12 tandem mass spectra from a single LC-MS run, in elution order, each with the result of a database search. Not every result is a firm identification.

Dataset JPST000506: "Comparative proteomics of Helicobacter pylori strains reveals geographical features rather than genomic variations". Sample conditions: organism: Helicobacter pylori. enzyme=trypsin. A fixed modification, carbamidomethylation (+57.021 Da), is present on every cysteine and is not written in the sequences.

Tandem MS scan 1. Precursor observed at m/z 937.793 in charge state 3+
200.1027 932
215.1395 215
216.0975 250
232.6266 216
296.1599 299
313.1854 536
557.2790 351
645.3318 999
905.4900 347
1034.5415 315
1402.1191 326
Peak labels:
ion	m/z
b_2	200.1027
int SQ	216.0975
b_3-NH3	296.1599
b_3	313.1854
y_6	645.3318
y_8	905.4900
y_9	1034.5415
Putative IDs:
1) QALSQEEIQNKVDFM(ox)EFLAQNNAK [60%]

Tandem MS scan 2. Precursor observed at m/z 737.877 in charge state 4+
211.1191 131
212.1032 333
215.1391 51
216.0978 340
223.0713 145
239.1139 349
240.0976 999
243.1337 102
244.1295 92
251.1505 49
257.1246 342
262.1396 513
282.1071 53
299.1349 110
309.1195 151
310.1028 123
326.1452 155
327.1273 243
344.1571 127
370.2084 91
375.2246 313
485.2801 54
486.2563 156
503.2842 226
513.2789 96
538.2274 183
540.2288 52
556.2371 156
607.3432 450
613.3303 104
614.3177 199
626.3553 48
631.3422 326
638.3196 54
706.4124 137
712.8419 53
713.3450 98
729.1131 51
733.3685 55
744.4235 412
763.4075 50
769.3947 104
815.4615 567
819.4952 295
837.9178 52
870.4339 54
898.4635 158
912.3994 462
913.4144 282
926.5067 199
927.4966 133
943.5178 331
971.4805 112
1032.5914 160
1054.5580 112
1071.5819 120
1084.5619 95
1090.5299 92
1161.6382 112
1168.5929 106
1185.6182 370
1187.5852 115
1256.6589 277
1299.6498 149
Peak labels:
ion	m/z
int TL	215.1391
int QS	216.0978
b_2-H2O	239.1139
b_2-NH3	240.0976
int LE	243.1337
y_2-H2O	244.1295
int IH	251.1505
b_2	257.1246
y_2	262.1396
b_3-H2O	326.1452
b_3-NH3	327.1273
b_3	344.1571
int IQQ	370.2084
y_3	375.2246
y_4-NH3	486.2563
y_4	503.2842
int LRNE	513.2789
b_5-NH3	556.2371
y_5-H2O	613.3303
y_5-NH3	614.3177
y_5	631.3422
b_12-H2O(2+)	712.8419
precursor-H2O(4+)	733.3685
y_6	744.4235
y_7	815.4615
b_14-H2O(2+)	837.9178
b_8-H2O	912.3994
y_8-NH3	926.5067
y_8	943.5178
y_9-NH3	1054.5580
y_9	1071.5819
y_10-NH3	1168.5929
y_10	1185.6182
y_11	1256.6589
Putative IDs:
1) QQSQTLEDLRNEIHANQQAIQQLDK [99%]
Formula: C122H202N40O45
Calculated monoisotopic mass: 2947.4748 Da
Bond coverage: 12 of 24

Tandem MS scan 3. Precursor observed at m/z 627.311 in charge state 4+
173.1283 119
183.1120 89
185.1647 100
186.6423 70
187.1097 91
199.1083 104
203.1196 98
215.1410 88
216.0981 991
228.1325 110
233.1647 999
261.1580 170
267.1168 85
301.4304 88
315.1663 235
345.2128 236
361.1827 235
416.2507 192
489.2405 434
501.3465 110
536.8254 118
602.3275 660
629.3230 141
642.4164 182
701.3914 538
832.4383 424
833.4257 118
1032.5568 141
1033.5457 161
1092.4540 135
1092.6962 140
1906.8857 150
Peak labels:
ion	m/z
int VS	187.1097
b_2	216.0981
int QV	228.1325
b_3	315.1663
y_3	361.1827
y_4	489.2405
y_5	602.3275
y_6	701.3914
y_7	832.4383
y_9	1032.5568
Putative IDs:
1) SQVFSTAEDNQPAVSIMVLQGER [90%]
Formula: C106H172N30O38S
Calculated monoisotopic mass: 2505.2170 Da
Bond coverage: 8 of 22

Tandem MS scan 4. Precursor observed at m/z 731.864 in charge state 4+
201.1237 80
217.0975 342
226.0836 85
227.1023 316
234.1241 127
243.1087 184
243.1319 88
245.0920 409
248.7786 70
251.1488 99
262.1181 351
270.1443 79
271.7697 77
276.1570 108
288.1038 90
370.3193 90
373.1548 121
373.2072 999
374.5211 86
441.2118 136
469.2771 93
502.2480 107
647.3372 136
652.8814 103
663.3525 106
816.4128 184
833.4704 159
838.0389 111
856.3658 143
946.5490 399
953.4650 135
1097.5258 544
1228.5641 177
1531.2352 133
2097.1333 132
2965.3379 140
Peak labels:
ion	m/z
int LS	201.1237
int EP	227.1023
a_2	234.1241
int NQ	243.1087
int IE	243.1319
b_2-NH3	245.0920
int IH	251.1488
b_2	262.1181
y_2	276.1570
b_3-NH3	373.1548
y_3	373.2072
int NQLL	469.2771
y_4	502.2480
y_7	816.4128
y_8	953.4650
y_10	1097.5258
y_11	1228.5641
Putative IDs:
1) FNQLLIHNNALSSMLMGSHSNIEPEK [90%]
Formula: C126H202N36O40S2
Calculated monoisotopic mass: 2923.4320 Da
Bond coverage: 8 of 25

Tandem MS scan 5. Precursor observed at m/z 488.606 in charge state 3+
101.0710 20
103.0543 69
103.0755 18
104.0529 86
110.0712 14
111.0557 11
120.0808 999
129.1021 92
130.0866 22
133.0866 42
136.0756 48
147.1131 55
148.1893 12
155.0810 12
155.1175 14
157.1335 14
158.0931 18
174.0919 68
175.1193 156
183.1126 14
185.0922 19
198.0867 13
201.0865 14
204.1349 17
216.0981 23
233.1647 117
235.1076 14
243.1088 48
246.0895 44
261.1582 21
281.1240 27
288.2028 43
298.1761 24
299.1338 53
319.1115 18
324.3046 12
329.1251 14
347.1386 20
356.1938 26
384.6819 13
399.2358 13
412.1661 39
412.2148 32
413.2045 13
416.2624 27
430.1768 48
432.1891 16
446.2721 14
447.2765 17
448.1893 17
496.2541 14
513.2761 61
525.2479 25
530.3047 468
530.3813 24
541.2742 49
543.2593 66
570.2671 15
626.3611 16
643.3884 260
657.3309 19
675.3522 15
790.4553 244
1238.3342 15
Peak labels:
ion	m/z
imm(Q)	101.0710
imm(M)	104.0529
imm(F)	120.0808
y_1-NH3	158.0931
y_1	175.1193
int NT-H2O	198.0867
int NT	216.0981
int IF-CO	233.1647
int NQ	243.1088
b_2	246.0895
int IF	261.1582
y_2	288.2028
b_3-H2O	329.1251
b_3	347.1386
int INQ	356.1938
y_3-NH3	399.2358
y_3	416.2624
b_4-H2O	430.1768
b_4	448.1893
y_4-NH3	513.2761
y_4	530.3047
b_5-H2O	543.2593
y_5-NH3	626.3611
y_5	643.3884
b_6-NH3	657.3309
y_6	790.4553
Putative IDs:
1) MNTTLIFINQIR [99%]
Formula: C65H110N18O18S
Calculated monoisotopic mass: 1462.7966 Da
Bond coverage: 9 of 11

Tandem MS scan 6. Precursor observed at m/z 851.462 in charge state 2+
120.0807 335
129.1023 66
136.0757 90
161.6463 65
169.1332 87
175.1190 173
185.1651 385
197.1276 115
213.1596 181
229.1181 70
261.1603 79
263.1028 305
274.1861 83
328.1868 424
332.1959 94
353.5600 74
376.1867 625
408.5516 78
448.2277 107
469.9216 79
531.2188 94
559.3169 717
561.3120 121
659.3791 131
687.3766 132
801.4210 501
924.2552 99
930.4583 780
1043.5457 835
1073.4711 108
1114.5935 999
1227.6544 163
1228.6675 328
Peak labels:
ion	m/z
imm(F)	120.0807
y_1	175.1190
a_2	185.1651
b_2	213.1596
int LD	229.1181
int FL	261.1603
int DF	263.1028
y_2	274.1861
b_3	328.1868
int FLA	332.1959
int LDF	376.1867
y_5	559.3169
b_6	659.3791
y_6	687.3766
y_7	801.4210
y_8	930.4583
y_9	1043.5457
y_10	1114.5935
y_11	1227.6544
Putative IDs:
1) VLDFLALENQPTSVR [99%]
Formula: C76H124N20O24
Calculated monoisotopic mass: 1700.9097 Da
Bond coverage: 11 of 14

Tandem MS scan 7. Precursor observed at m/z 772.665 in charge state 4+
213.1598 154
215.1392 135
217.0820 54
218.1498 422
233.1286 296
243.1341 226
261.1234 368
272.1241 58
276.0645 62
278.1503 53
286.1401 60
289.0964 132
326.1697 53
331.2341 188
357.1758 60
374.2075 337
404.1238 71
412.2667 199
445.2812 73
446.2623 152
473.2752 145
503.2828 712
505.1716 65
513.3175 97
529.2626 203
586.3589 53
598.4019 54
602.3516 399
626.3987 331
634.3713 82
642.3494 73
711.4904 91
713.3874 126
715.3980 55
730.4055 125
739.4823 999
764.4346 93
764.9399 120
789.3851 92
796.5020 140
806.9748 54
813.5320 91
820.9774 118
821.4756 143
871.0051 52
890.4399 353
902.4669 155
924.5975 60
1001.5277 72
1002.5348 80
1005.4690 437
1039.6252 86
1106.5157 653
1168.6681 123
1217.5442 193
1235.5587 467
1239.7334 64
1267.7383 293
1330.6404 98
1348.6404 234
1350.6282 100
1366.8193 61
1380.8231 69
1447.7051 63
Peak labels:
ion	m/z
int VI	213.1598
int IT	215.1392
int TD	217.0820
y_2	218.1498
int PY-CO	233.1286
int LE	243.1341
int PY	261.1234
int VGD	272.1241
int DC	276.0645
int GDI	286.1401
int CQ	289.0964
int EVP	326.1697
y_3	331.2341
int GDIA	357.1758
int PYL	374.2075
int DCQ	404.1238
y_4	446.2623
int VPYL	473.2752
y_5	503.2828
int TDCQ	505.1716
y_6	602.3516
y_7-NH3	713.3874
y_7	730.4055
y_8	890.4399
y_9	1005.4690
y_10	1106.5157
y_11-H2O	1217.5442
y_11	1235.5587
y_12-H2O	1330.6404
y_12	1348.6404
Putative IDs:
1) GQVITLIGKDEVPYLILETDCQVGDIAK [90%]
Formula: C137H227N33O45S
Calculated monoisotopic mass: 3086.6210 Da
Bond coverage: 11 of 27

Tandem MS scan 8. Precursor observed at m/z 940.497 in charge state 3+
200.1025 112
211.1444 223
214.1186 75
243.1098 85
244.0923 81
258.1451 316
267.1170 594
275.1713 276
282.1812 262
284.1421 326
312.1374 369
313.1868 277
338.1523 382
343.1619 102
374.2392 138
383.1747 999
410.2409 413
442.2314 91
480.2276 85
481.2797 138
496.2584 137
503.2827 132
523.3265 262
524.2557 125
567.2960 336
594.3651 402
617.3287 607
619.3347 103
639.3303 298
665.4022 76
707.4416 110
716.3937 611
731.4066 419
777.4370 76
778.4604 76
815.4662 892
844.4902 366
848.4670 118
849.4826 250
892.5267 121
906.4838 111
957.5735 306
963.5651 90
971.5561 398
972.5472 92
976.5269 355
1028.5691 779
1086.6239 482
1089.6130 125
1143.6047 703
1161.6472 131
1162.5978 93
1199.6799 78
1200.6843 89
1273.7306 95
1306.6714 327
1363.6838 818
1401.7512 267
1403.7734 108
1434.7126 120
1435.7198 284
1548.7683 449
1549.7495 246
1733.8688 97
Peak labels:
ion	m/z
b_5	639.3303
y_6	731.4066
y_7	844.4902
b_8	906.4838
y_8	957.5735
y_9	1086.6239
b_11	1162.5978
y_10	1199.6799
y_10 M+1	1200.6843
y_12	1401.7512
b_17	1733.8688
Putative IDs:
1) IM(ox)IHQPLGGAQGQASDIEIISNEILR [90%]
Formula: C121H203N35O40S
Calculated monoisotopic mass: 2818.4647 Da
Bond coverage: 9 of 25

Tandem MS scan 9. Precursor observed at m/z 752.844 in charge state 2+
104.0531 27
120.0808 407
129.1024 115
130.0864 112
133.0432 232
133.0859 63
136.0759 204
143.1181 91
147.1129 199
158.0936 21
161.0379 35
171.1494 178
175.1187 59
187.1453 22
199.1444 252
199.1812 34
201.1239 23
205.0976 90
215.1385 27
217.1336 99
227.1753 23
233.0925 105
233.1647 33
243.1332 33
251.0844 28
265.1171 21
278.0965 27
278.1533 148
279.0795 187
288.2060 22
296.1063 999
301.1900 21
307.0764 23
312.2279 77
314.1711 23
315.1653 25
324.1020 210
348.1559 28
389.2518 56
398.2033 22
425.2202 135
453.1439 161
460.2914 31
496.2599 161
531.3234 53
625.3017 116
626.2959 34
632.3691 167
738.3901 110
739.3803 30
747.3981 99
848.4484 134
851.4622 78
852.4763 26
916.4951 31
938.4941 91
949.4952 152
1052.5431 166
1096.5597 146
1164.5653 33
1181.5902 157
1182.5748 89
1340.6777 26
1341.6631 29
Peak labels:
ion	m/z
imm(M)	104.0531
imm(F)	120.0808
y_1-H2O	129.1024
y_1-NH3	130.0864
a_1	133.0432
imm(Y)	136.0759
y_1	147.1129
int LL-CO	199.1812
int SL	201.1239
int LE-CO	215.1385
int LL	227.1753
int LE	243.1332
y_2	278.1533
a_2	296.1063
int LEA	314.1711
int NSL	315.1653
b_2	324.1020
int EAF	348.1559
y_3	425.2202
b_3	453.1439
y_4	496.2599
y_5	625.3017
y_6	738.3901
y_7	851.4622
y_8	938.4941
y_9	1052.5431
y_10-NH3	1164.5653
y_10	1181.5902
Putative IDs:
1) CYENSLLEAFMK [99%]
Formula: C66H101N15O21S2
Calculated monoisotopic mass: 1503.6738 Da
Bond coverage: 10 of 11
Probably mixed in: VVIFGAGTGNPFFTTDTAATLR/3 at m/z 752.73, with y_1 175.1187, b_2 199.1444, b_3 312.2279, y_3 389.2518, y_4 460.2914, y_5 531.3234, y_6 632.3691, y_7 747.3981, y_8 848.4484, b_10 916.4951, y_9 949.4952, y_10 1096.5597, y_12 1340.6777

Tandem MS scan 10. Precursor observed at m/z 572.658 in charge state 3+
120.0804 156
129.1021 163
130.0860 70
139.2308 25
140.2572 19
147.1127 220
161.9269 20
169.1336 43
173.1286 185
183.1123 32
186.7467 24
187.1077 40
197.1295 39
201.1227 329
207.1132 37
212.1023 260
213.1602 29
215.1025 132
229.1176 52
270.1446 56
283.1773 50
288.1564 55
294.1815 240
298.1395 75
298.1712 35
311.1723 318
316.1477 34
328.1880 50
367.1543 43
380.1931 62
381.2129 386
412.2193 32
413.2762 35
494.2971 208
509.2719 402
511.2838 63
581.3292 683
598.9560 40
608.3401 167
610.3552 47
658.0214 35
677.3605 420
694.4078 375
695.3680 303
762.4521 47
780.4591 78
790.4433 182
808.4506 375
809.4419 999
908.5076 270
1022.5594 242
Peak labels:
ion	m/z
imm(F)	120.0804
y_1-H2O	129.1021
y_1-NH3	130.0860
y_1	147.1127
a_2	169.1336
int SL-CO	173.1286
int SL-H2O	183.1123
int VS	187.1077
b_2	197.1295
int SL	201.1227
int PN	212.1023
int LV	213.1602
int VD	215.1025
int DL	229.1176
int SLS-H2O	270.1446
int SLS	288.1564
y_2	294.1815
int DLS-H2O	298.1395
int PNV	311.1723
int DLS	316.1477
int LVD	328.1880
y_3	381.2129
int TPNV	412.2193
y_4	494.2971
b_5	509.2719
int PNVSL	511.2838
y_5	581.3292
b_6	608.3401
int PNVSLV	610.3552
b_7-H2O	677.3605
y_6	694.4078
b_7	695.3680
a_8	780.4591
b_8-H2O	790.4433
b_8	808.4506
y_7	809.4419
y_8	908.5076
b_10	1022.5594
Putative IDs:
1) VPTPNVSLVDLSLSFK [98%]
Formula: C79H130N18O24
Calculated monoisotopic mass: 1714.9505 Da
Bond coverage: 12 of 15

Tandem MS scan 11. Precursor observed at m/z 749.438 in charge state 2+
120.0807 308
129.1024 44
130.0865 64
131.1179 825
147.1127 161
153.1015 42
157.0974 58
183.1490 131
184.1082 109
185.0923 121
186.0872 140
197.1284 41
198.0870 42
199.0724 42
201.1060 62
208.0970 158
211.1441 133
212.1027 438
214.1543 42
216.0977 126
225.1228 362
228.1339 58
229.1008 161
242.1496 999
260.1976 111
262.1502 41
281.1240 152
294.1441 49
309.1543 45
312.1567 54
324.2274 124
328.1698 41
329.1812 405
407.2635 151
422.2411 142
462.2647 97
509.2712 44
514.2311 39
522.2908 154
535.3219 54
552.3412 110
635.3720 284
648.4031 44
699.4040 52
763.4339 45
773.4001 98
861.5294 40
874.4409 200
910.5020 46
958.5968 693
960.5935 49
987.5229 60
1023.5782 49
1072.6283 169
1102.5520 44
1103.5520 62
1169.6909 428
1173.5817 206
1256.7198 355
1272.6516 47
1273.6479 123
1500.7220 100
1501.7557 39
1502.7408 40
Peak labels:
ion	m/z
imm(F)	120.0807
y_1-H2O	129.1024
y_1-NH3	130.0865
y_1	147.1127
int SP-CO	157.0974
int PI-CO	183.1490
int PN-CO	184.1082
int SP	185.0923
int QS-H2O	198.0870
int PI	211.1441
int PN	212.1027
a_2	214.1543
int QS	216.0977
b_2-NH3	225.1228
b_2	242.1496
y_2	260.1976
int PNP	309.1543
b_3-NH3	312.1567
int PII	324.2274
b_3	329.1812
y_3	407.2635
int PNPI	422.2411
y_4	522.2908
int PNPII	535.3219
int PIILD	552.3412
y_5	635.3720
int PNPIIL	648.4031
int PIILDF	699.4040
y_8	958.5968
y_9	1072.6283
y_10	1169.6909
y_11	1256.7198
Putative IDs:
1) LQSPNPIILDFIK [99%]
Formula: C71H116N16O19
Calculated monoisotopic mass: 1496.8603 Da
Bond coverage: 9 of 12

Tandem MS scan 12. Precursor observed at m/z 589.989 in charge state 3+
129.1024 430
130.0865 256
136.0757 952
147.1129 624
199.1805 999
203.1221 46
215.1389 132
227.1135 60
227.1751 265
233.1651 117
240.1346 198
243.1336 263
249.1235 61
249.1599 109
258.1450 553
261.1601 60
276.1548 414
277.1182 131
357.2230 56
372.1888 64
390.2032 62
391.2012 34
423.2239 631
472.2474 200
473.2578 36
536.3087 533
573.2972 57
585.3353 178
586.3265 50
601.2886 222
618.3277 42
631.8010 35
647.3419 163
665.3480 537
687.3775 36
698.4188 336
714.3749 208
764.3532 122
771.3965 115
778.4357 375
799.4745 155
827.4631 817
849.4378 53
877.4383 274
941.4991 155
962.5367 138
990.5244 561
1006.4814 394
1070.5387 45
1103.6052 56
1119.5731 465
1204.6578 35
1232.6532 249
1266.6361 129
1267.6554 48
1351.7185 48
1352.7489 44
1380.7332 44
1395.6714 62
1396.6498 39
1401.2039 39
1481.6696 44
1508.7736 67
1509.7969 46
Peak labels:
ion	m/z
y_1-H2O	129.1024
y_1-NH3	130.0865
imm(Y)	136.0757
y_1	147.1129
a_2	199.1805
int LE-CO	215.1389
b_2	227.1751
int LF-CO	233.1651
int LE	243.1336
int FE-CO	249.1235
y_2-H2O	258.1450
int LF	261.1601
y_2	276.1548
int FE	277.1182
int LSR	357.2230
int ELF-H2O	372.1888
int ELF	390.2032
y_3	423.2239
y_4	536.3087
y_5-H2O	647.3419
y_5	665.3480
b_6	698.4188
y_12(2+)	771.3965
y_6	778.4357
b_7	827.4631
y_7	941.4991
a_8	962.5367
b_8	990.5244
y_8	1070.5387
b_9	1103.6052
a_10	1204.6578
b_10	1232.6532
Putative IDs:
1) ILSRLDEYLELFEK [98%]
Formula: C82H130N18O25
Calculated monoisotopic mass: 1766.9455 Da
Bond coverage: 9 of 13